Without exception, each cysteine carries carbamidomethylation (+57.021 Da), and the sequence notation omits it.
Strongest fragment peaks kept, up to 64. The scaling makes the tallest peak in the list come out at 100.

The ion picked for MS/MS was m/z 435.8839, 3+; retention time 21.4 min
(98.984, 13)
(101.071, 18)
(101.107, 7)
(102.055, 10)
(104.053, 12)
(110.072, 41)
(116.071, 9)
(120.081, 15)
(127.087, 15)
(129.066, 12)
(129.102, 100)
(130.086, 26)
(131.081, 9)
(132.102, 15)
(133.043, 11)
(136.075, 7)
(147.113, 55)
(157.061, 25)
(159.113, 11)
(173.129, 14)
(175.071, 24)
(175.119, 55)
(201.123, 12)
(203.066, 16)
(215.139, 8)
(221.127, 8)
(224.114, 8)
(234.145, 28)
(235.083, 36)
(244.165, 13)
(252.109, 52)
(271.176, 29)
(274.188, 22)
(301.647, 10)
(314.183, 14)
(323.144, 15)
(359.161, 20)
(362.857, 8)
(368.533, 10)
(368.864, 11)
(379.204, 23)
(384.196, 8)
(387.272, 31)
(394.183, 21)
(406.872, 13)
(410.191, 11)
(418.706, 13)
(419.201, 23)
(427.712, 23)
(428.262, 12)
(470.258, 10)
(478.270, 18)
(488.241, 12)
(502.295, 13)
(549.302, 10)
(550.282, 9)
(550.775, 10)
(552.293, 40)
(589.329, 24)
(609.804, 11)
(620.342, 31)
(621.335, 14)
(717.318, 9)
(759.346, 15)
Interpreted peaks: {"175.119": "y_1", "274.188": "y_2", "387.272": "y_3", "502.295": "y_4", "589.329": "y_5", "410.191": "y_7++", "488.241": "y_8++", "552.293": "y_9++", "368.533": "y_9+++", "609.804": "y_10++", "406.872": "y_10+++", "203.066": "b_2", "301.647": "b_5++", "717.318": "b_6", "359.161": "b_6++", "175.071": "a_2", "101.107": "imm K", "368.864": "y_9+++ iso1"}
Best match: SDKRDDSDLVR, 99%
Modifications: none
Elemental formula: C51H88N18O22
Theoretical neutral mass: 1304.6321 Da
Bonds covered: 10 of 10
Species: Homo sapiens
Measured neutral mass: 1304.630 Da
Order not fixed by the main ion series: none

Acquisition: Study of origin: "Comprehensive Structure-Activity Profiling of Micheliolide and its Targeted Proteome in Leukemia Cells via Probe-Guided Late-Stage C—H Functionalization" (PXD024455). Taxonomy: Homo sapiens. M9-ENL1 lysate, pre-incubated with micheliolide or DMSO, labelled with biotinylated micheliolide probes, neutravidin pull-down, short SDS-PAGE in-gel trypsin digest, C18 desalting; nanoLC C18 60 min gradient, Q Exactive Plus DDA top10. Recorded for this sample: strain: M9-ENL1; material: cell lysate; extract: neutravidin pull-down with biotinylated micheliolide probe. For digestion, trypsin was used. Instrument used: Q Exactive Plus. Fragmentation used: HCD.